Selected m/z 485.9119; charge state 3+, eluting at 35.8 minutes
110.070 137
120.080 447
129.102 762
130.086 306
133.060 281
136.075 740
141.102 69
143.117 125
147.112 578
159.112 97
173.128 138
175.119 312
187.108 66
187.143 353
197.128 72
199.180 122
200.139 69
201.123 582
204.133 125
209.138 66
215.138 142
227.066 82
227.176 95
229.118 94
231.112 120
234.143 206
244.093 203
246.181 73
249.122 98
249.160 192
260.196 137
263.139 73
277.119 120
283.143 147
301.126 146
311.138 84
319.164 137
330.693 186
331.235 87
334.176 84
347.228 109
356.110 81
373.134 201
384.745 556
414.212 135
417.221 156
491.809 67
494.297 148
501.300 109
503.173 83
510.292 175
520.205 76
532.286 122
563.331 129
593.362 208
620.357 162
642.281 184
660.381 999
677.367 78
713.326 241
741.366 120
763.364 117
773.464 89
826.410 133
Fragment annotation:
ion	m/z
y5	660.381
y1-H2O	129.102
Imm-Y	136.075
y1	147.112
Imm-F	120.080
y1-NH3	130.086
b2	244.093
b3	373.134
y5(2+)	330.693
internal-PYR	417.221
y4	563.331
y6	773.464
b4-NH3	503.173
b2-NH3	227.066
b3-NH3	356.110
b4	520.205
Call: DQEFYIPYRPK (confidence 0.99)
Modifications: none | Elemental formula: C69H98N16O19 | Intensity explained: 41% | Species: Homo sapiens | Order not shown by the fragments: D1-Q2, Y8-P10
Further peaks fit a co-eluting peptide: KTVTAM(+15.99)DVVYALK (3+), giving y2 260.196, y3 331.235, y4 494.297, b5 501.300, y5 593.362, b7 763.364

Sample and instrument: This sample is of Homo sapiens origin. Sample details: strain: A549; material: cell lysate immunoprecipitate; genotype: FGFR3 overexpression; extract: anti-FLAG immunoprecipitation. Digest: trypsin. Acquisition: HCD on Orbitrap Exploris 480.